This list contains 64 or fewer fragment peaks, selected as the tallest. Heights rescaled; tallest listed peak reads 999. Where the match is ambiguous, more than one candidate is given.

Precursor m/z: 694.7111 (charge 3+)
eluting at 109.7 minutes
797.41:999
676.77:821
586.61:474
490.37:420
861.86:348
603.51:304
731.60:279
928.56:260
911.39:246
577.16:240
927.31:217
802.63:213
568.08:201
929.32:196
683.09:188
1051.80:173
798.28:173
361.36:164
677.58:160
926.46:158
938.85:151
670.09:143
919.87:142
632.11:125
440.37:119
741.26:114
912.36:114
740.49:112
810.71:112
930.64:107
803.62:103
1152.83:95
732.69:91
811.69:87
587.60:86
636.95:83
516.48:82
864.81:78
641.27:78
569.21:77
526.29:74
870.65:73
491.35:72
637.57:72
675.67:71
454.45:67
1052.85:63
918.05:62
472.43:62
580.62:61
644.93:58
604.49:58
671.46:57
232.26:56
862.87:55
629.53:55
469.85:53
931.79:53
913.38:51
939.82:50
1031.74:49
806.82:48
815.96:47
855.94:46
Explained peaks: 361.36 -> y2 +E[Carbamidomethyl]R; 490.37 -> y3 +E; 603.51 -> y4 +L; 731.60 -> y5 +Q; 802.63 -> y6 +A; 930.64 -> y7 +Q; 1031.74 -> y8 +T; 516.48 -> y8^2; 636.95 -> y10^2 +QL; 864.81 -> y14^2; 928.56 -> y16^2 +GA; 454.45 -> b5; 810.71 -> b8 +DQI; 938.85 -> b9 +Q; 1051.80 -> b10 +L; 1152.83 -> b11 +T; 577.16 -> b11^2; 641.27 -> b12^2 +Q; 676.77 -> b13^2 +A; 740.49 -> b14^2 +Q; 797.41 -> b15^2 +L; 861.86 -> b16^2 +E; 472.43 -> y3-H2O; 919.87 -> y16-H2O^2; 568.08 -> b11-H2O^2; 632.11 -> b12-H2O^2; 491.35 -> y3 13C; 604.49 -> y4 13C; 732.69 -> y5 13C; 803.62 -> y6 13C; 931.79 -> y7 13C; 939.82 -> b9 13C; 1052.85 -> b10 13C
Top hit: IIGAVDQIQLTQAQLEE[Carbamidomethyl]R (0.65); alternatively IIGAVDQIQLTQAQLE[Carbamidomethyl]ER (0.05)
Measured neutral mass: 2081.111 Da

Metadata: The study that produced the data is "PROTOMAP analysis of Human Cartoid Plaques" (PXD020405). The sample was prepared from Homo sapiens. Digestion protease: trypsin. Fragmentation technique: CID. Fragment m/z values are accurate only to about 0.5.